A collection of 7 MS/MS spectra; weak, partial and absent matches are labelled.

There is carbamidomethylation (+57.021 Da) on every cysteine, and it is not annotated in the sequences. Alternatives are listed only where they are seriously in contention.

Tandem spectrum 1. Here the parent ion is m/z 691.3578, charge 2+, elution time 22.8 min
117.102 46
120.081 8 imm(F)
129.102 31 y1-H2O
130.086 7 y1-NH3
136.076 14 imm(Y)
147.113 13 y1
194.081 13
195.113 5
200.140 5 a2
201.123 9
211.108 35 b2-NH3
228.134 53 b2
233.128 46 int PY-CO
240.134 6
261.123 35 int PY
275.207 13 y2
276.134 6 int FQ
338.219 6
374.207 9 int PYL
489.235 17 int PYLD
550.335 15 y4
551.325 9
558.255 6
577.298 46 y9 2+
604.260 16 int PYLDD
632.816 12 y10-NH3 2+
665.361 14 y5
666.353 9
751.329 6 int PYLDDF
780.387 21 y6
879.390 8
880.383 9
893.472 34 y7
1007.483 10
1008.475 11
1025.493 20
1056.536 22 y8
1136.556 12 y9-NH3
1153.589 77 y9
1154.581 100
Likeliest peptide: VQPYLDDFQKK at M+1, 90%

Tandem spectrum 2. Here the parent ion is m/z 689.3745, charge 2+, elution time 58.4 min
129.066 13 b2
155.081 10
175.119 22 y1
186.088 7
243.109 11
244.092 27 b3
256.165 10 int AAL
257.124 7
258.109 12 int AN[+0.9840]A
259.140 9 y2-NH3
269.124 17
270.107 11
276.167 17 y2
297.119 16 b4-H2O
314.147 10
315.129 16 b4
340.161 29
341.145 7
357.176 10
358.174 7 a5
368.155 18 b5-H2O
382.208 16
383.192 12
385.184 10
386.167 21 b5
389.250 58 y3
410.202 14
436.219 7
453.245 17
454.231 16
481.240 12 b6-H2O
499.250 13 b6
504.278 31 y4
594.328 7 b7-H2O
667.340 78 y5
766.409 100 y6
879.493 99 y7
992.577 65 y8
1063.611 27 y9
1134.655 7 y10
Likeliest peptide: GAN[+0.9840]AALLVYDITR, 99%

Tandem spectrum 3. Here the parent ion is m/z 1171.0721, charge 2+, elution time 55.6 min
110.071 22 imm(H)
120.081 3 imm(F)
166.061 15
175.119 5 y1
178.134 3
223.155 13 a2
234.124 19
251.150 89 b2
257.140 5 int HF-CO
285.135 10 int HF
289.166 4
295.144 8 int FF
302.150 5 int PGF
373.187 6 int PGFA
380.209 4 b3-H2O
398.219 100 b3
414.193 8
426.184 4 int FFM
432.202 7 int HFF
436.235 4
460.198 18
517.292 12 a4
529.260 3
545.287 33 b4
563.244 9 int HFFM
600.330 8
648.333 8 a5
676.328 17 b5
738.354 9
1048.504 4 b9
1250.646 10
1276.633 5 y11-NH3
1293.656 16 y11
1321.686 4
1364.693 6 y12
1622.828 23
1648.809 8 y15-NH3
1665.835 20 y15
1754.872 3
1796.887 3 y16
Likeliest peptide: LHFFMPGFAPLTSRGSQQ[+0.9840]YR, 35%; or LHFFMPGFAPLTSRGSQ[+0.9840]QYR, 35%; or LHFFMPGFAPLTSR[+0.9840]GSQQYR, 15%
The site of the modification is ambiguous.

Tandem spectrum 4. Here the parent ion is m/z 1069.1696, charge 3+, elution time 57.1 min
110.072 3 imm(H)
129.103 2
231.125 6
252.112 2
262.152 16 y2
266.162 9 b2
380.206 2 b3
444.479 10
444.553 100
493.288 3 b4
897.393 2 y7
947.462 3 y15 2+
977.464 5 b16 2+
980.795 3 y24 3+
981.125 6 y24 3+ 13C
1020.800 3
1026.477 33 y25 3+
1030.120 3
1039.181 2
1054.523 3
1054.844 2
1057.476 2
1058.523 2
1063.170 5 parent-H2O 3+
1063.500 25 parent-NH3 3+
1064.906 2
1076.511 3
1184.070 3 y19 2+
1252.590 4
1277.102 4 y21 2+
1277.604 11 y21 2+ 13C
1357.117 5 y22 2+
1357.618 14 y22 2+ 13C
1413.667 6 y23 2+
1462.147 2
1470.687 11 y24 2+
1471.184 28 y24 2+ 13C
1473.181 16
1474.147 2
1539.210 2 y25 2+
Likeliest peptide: KHNLCGESEKEQIREDILENQFMDSR, 90%

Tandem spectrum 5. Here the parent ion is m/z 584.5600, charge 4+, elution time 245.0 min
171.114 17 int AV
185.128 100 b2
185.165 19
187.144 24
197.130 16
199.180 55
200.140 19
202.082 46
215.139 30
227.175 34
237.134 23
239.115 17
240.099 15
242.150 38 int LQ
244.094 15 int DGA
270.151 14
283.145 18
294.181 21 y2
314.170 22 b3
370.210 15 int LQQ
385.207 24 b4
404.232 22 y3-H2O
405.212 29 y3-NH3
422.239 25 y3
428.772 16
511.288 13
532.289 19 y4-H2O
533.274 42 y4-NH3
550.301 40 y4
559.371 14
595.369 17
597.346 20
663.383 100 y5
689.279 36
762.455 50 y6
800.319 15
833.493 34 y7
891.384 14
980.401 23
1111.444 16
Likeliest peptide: AIEALKEFN[+0.9840]EDGALAVLQQFK, 80%; or AIEALKEFNEDGALAVLQQFK at M+1, 10%
The extra dalton could be deamidation or an isotope peak.

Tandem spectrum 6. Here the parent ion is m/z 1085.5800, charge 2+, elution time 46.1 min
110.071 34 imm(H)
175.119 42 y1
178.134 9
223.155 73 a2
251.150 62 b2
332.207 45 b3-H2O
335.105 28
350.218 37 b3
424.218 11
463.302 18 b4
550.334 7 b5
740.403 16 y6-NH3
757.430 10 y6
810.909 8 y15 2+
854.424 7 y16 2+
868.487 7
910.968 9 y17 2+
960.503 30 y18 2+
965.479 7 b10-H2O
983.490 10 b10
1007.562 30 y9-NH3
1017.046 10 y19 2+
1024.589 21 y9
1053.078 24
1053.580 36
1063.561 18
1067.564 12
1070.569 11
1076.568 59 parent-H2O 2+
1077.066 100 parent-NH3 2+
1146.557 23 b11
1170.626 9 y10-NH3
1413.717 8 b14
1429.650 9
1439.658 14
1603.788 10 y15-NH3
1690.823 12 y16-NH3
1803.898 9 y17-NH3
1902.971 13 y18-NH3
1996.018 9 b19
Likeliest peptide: HIVLSGGSTMYPGLPSRLER, 90%

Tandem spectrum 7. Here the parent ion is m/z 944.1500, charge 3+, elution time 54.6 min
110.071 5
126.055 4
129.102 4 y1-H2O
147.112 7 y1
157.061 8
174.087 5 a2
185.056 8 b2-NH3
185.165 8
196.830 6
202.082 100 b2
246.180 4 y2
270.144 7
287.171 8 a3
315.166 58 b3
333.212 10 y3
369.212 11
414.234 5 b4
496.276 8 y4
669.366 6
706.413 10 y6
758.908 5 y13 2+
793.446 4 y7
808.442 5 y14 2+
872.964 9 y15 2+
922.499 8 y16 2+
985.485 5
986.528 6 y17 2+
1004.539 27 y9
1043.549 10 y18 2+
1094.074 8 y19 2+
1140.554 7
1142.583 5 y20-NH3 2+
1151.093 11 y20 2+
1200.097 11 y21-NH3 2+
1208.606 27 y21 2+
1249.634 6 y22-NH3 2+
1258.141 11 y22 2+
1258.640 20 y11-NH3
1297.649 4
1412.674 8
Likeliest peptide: SNLVDNTNQVEVLQRDPNSPLYSVK at M+1, 90%

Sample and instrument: Species: Homo sapiens. The protease used was trypsin. Fragmentation type: HCD.